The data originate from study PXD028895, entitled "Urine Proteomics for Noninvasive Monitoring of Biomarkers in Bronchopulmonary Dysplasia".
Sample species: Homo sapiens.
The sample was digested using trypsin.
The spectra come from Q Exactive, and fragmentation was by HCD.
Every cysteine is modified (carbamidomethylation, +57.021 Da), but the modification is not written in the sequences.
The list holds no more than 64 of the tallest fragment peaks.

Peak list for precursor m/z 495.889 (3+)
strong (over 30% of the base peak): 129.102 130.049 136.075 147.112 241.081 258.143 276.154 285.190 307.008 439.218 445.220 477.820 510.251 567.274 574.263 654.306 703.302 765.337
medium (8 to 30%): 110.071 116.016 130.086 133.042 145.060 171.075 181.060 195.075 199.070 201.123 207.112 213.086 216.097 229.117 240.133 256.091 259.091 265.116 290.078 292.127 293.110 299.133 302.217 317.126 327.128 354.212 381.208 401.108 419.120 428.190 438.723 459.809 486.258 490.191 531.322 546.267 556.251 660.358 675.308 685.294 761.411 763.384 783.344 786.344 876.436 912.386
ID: KGVCEET[Formyl]SGAYEK (85%)
PTMs: formylation on T7
Elemental formula: C61H96N16O25S
Intensity explained: 69%
Cleavages seen: 10 of 12
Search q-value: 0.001
What each peak is:
ion	m/z
y1-H2O+	129.102
y1-NH3+	130.086
immonium C(cam)	133.042
immonium Y	136.075
internal SG	145.060
y1+	147.112
internal SGA	216.097
internal EE-H2O	241.081
y2-H2O+	258.143
internal EE	259.091
internal YE-CO	265.116
y2+	276.154
b3+	285.190
internal CE	290.078
internal GAY	292.127
internal YE	293.110
internal GVC	317.126
internal CEE-H2O	401.108
internal CEE	419.120
b4-NH3+	428.190
y3+	439.218
b4+	445.220
y4+	510.251
a5+	546.267
b5-H2O+	556.251
y5+	567.274
b5+	574.263
y6+	654.306
a6+	675.308
b6-H2O+	685.294
b6+	703.302
y7-H2O+	765.337
y7+	783.344
y8+	912.386